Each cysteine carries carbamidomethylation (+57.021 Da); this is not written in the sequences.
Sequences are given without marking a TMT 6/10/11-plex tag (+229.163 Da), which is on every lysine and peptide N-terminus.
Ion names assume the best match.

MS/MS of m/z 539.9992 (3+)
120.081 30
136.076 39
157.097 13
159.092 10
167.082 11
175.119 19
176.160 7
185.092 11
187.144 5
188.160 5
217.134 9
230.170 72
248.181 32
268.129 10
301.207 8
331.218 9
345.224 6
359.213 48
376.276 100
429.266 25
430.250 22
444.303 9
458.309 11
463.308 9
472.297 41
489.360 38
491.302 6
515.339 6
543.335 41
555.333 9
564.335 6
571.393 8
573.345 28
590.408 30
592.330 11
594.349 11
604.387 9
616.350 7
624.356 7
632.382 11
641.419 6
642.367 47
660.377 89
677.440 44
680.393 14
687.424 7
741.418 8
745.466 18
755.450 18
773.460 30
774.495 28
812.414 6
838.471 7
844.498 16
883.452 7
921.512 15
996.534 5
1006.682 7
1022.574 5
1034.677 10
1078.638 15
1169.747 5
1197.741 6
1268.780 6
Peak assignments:
157.097 → internal PS-CO
167.082 → internal PS-H2O
185.092 → internal PS
230.170 → cleaved tag
331.218 → a1
359.213 → b1
376.276 → y1
444.303 → a2
472.297 → b2
489.360 → y2
555.333 → b3-H2O
573.345 → b3
590.408 → y3
632.382 → a4
642.367 → b4-H2O
660.377 → b4
677.440 → y4
745.466 → a5
755.450 → b5-H2O
773.460 → b5
774.495 → y5
844.498 → b6
Peptide: EITSLAPSTIK
Confidence: 50%
Other candidates: EITSLAPSTLK [50%]
These differ only by I and L, which have the same mass.

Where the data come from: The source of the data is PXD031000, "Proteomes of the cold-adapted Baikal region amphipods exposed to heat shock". Experimental condition: organism: Eulimnogammarus cyaneus; material: whole body; mixed conditions: heat shock (24.6 °C, 24 h), control 6 °C before and after exposition, pooled reference. The proteins were cleaved with trypsin. Which instrument? Q Exactive. Charge deconvolution was applied to those fragments whose charge was readable.